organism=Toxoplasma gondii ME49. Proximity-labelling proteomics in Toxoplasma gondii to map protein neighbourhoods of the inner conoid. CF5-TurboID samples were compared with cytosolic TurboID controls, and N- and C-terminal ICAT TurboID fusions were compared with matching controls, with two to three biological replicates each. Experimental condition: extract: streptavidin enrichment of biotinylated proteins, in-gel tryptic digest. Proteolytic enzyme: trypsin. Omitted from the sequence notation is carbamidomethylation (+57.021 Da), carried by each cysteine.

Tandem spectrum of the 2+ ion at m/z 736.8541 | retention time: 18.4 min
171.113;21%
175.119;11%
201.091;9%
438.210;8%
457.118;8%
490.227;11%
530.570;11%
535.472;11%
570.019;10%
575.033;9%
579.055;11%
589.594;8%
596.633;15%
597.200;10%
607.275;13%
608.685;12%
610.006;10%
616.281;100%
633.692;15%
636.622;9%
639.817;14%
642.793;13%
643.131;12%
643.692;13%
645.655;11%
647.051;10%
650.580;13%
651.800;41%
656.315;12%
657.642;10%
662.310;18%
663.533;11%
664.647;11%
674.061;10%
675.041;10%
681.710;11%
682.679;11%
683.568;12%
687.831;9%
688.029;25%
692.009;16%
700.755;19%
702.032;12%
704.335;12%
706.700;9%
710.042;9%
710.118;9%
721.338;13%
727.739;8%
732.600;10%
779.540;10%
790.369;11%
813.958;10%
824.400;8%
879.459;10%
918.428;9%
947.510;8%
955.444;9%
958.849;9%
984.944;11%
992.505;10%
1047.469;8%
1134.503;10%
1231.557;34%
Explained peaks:
171.11 b2
175.12 y1
490.23 y4
607.28 y11-H2O++
616.28 y11++
642.79 y12-H2O++
651.80 y12++
662.31 y6
790.37 y7
918.43 y8
1047.47 y9
1134.50 y10
1231.56 y11
Sequence: GIAPSEQQTAAEDR
Assignment confidence: confident
Lower-ranked matches: none found
Mods: none; Chemical formula: C59H97N19O25; Backbone bonds with an ion: 9 of 13; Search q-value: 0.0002; Protein match: Uncharacterized protein (TGME49_206380, S8F2H4); Precursor neutral mass: 1471.694 Da; Residues whose order the peaks leave open: G1-I2, T9-A10, A11-D13